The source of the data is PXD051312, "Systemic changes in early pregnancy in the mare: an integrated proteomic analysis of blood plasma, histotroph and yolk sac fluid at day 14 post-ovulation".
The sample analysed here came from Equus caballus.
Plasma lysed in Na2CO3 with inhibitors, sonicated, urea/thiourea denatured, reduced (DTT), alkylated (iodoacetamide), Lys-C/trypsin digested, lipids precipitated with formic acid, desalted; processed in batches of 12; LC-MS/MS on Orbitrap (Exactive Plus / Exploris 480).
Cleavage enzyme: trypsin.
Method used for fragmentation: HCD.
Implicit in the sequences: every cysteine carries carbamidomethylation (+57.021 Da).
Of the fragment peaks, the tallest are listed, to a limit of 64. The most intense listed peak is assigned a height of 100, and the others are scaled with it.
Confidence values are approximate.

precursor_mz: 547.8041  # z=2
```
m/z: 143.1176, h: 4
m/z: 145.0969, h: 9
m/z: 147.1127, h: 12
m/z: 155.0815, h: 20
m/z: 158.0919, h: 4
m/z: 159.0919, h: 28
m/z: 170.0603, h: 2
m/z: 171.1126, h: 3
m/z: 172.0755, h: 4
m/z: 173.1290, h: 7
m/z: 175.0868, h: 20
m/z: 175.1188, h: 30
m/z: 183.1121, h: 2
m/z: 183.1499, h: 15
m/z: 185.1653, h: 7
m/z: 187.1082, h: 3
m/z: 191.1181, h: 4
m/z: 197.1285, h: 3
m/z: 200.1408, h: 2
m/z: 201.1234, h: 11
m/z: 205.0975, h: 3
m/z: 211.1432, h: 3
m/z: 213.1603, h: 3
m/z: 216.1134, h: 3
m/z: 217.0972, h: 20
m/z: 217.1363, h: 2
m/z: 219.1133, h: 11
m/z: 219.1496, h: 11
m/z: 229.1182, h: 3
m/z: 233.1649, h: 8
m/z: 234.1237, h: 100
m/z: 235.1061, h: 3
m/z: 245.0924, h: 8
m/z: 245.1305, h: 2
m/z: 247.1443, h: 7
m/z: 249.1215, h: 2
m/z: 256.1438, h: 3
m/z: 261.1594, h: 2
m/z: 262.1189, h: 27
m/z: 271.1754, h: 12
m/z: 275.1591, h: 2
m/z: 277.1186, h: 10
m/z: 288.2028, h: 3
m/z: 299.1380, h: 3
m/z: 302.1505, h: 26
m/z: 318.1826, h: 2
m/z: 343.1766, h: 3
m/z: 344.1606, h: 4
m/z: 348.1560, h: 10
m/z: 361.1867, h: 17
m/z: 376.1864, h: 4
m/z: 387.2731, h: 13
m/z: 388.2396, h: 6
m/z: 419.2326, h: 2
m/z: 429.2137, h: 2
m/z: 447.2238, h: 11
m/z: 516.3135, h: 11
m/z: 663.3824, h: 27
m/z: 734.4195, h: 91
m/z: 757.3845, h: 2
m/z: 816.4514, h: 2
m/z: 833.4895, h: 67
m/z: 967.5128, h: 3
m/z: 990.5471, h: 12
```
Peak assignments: 175.1188 is y1 +R, 288.2028 is y2 +L, 387.2731 is y3 +V, 516.3135 is y4 +E, 663.3824 is y5 +F, 734.4195 is y6 +A, 833.4895 is y7 +V, 262.1189 is b2 +NF, 361.1867 is b3 +V, 158.0919 is y1-NH3, 271.1754 is y2-NH3, 245.0924 is b2-NH3, 343.1766 is b3-H2O, 344.1606 is b3-NH3, 234.1237 is a2, 143.1176 is int. VA-CO, 171.1126 is int. VA, 185.1653 is int. VL-CO, 191.1181 is int. AF-CO, 201.1234 is int. EV-CO, 213.1603 is int. VL, 219.1133 is int. AF, 219.1496 is int. FV-CO, 229.1182 is int. EV, 247.1443 is int. FV, 249.1215 is int. FE-CO, 277.1186 is int. FE, 318.1826 is int. FVA, 348.1560 is int. AFE, 376.1864 is int. FEV, 447.2238 is int. VAFE
Ranked matches:
1) NFVAFEVLR (prob. 99%)
Elemental formula: C52H79N13O13
Monoisotopic mass: 1093.5920 Da
Mass error: +1.5 ppm
Source protein: UDP-N-acetylhexosamine pyrophosphorylase-like protein 1 (UAP1L1, A0A3Q2GW03)
Organism: Equus caballus
Precursor neutral mass: 1093.594 Da
Order not shown by the fragments: N1-F2